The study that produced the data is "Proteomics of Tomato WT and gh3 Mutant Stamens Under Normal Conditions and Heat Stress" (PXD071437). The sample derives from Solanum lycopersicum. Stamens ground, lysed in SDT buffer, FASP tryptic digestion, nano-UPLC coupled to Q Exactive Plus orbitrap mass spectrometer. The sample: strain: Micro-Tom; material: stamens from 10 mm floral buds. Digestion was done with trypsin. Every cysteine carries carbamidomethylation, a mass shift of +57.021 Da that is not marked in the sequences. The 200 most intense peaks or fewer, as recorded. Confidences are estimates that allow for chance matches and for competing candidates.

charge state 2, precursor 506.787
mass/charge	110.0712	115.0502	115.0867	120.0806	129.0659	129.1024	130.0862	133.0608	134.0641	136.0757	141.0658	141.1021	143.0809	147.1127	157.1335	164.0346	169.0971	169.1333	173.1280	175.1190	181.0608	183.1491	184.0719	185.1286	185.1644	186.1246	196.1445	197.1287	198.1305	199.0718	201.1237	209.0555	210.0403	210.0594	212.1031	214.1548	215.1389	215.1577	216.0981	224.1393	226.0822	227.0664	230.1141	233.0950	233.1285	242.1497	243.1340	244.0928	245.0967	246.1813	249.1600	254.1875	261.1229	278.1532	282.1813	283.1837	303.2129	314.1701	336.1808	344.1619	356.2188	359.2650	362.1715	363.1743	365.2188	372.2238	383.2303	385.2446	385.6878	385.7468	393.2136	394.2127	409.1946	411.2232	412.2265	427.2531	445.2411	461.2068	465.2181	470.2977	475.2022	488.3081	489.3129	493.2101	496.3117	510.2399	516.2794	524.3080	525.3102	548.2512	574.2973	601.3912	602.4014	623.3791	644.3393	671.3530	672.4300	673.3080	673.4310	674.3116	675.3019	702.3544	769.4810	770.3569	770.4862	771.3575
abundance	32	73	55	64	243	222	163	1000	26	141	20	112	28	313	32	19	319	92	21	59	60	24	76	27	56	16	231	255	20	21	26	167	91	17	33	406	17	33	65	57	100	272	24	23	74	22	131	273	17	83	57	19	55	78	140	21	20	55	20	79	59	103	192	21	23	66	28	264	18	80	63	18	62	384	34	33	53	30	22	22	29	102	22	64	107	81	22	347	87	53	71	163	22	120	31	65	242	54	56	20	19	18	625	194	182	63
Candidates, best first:
#1 DQPAIELVK: very strong
Matched intensity: 43%; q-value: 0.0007; Source protein: 60S ribosomal protein L13 (LOC101262297, A0A3Q7JCM5); Location: 158-166; Protein's organism: Solanum lycopersicum
Fragment matches: 147.11 [y1] | 246.18 [y2] | 359.27 [y3] | 488.31 [y4] | 601.39 [y5] | 672.43 [y6] | 769.48 [y7] | 385.24 [y7++] | 244.09 [b2] | 129.10 [y1-H2O] | 130.09 [y1-NH3] | 470.30 [y4-H2O] | 226.08 [b2-H2O] | 227.07 [b2-NH3] | 216.10 [a2] | 282.18 [internal PAI] | 314.17 [internal AIE] | 356.22 [internal IEL] | 411.22 [internal PAIE] | 427.25 [internal AIEL] | 524.31 [internal PAIEL] | 623.38 [internal PAIELV] | 245.10 [b2 isotope] | 283.18 [internal PAI isotope] | 385.75 [y7++ isotope] | 412.23 [internal PAIE isotope] | 489.31 [y4 isotope] | 525.31 [internal PAIEL isotope] | 673.43 [y6 isotope] | 770.49 [y7 isotope]
Probable co-eluting peptide: QIPYTMMK (2+), giving 242.15 [b2] | 278.15 [y2] | 409.19 [y3] | 510.24 [y4] | 673.31 [y5] | 770.36 [y6]